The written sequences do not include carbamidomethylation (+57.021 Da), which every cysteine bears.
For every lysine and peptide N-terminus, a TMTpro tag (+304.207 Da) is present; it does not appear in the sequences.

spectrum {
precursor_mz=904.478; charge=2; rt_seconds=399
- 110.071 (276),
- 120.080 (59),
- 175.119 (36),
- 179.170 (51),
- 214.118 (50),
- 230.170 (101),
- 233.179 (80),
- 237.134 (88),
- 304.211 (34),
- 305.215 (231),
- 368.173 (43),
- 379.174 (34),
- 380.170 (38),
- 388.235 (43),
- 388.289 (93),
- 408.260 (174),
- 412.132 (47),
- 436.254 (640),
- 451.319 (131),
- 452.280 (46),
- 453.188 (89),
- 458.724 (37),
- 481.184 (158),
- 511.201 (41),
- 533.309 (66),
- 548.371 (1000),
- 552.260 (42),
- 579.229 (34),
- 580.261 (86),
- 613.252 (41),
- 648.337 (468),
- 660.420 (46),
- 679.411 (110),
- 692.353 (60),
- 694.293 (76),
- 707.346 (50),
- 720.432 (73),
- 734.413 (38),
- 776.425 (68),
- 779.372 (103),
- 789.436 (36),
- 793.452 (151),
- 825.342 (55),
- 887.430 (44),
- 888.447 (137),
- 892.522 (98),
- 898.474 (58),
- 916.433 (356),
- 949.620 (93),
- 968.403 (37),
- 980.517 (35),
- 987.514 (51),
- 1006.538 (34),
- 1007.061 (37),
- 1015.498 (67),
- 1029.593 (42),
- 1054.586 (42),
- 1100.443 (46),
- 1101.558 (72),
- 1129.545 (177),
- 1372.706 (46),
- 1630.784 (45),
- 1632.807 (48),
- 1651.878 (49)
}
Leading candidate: MPDMHVNMPK
Estimated confidence: firm, 99%
Mods: only the fixed ones | Monoisotopic mass: 1806.9440 Da | Backbone bonds with an ion: 9 of 9 | Taxon: Homo sapiens | Observed mass: 1806.941 Da
Explained peaks: 110.071 immonium H | 214.118 internal VN | 237.134 internal HV | 305.215 intact tag | 368.173 internal MHV | 408.260 a(1) | 436.254 b(1) | 451.319 y(1) | 458.724 b(5)^2 | 481.184 internal PDMH | 533.309 b(2) | 548.371 y(2) | 648.337 b(3) | 679.411 y(3) | 694.293 internal PDMHVN | 776.425 y(4)-17 | 779.372 b(4) | 793.452 y(4) | 892.522 y(5) | 916.433 b(5) | 1015.498 b(6) | 1029.593 y(6) | 1129.545 b(7) | 1372.706 y(9)

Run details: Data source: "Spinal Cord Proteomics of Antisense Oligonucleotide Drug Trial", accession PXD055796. Species of origin: Homo sapiens. The sample: run type: fraction series; material: spinal cord tissue; extract: high-pH reversed-phase peptide fraction; fraction: 06. Enzymatic digestion was performed using trypsin. The spectra come from Orbitrap Astral, and fragmentation was by HCD.